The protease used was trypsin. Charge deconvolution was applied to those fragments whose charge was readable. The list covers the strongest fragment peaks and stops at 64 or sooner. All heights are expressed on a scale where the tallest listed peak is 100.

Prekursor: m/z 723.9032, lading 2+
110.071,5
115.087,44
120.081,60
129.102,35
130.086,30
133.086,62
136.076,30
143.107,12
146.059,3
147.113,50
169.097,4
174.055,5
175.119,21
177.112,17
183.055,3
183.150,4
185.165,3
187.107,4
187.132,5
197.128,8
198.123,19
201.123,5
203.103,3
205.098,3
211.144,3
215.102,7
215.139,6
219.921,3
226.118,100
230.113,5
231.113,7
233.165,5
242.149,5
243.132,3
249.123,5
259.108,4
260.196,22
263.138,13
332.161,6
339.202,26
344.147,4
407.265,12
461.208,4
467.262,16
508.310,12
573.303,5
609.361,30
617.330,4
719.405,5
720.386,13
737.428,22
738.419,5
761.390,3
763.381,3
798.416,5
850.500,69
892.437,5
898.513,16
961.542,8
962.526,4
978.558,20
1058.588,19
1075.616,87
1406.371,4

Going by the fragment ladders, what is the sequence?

Since the precursor at m/z 723.9032 has charge 2+, its neutral mass is 1445.792 Da.

y ladder from the C-terminus, baseline water + proton = 19.018:
y1 147.113: +128.095 = K
y2 260.196: +113.083 = L/I
y3 407.265: +147.069 = F
y4 508.310: +101.045 = T
y5 609.361: +101.051 = T
y6 737.428: +128.067 = Q
y7 850.500: +113.072 = L/I
y8 978.558: +128.058 = Q
y9 1075.616: +97.058 = P
From the end of the y ladder to the whole peptide (MH+): 371.18 = residues not identified by this step

These steps get as far as (371.18 Da)PQLQTTFLK, leaving the gaps open. Read L as L or I.

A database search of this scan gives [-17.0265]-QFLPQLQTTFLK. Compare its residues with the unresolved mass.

[-17.0265]-QFL accounts for the 371.18 gap (calc. 371.185).
Whole peptide: calculated 1445.792 Da, measured 1445.792.

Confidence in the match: 99%
Peak identities:
m/z 120.08: immonium F
m/z 129.10: y1-H2O
m/z 130.09: y1-NH3
m/z 147.11: y1
m/z 183.15: int(LP-CO)
m/z 198.12: int(PQ-CO)
m/z 203.10: int(TT)
m/z 211.14: int(LP)
m/z 226.12: int(PQ)
m/z 230.11: int(QT)
m/z 231.11: a2
m/z 242.15: int(QL)
m/z 249.12: int(TF)
m/z 259.11: b2
m/z 260.20: y2
m/z 339.20: int(LPQ)
m/z 407.27: y3
m/z 467.26: int(PQLQ)
m/z 508.31: y4
m/z 609.36: y5
m/z 719.41: y6-H2O
m/z 720.39: y6-NH3
m/z 737.43: y6
m/z 850.50: y7
m/z 961.54: y8-NH3
m/z 978.56: y8
m/z 1058.59: y9-NH3
m/z 1075.62: y9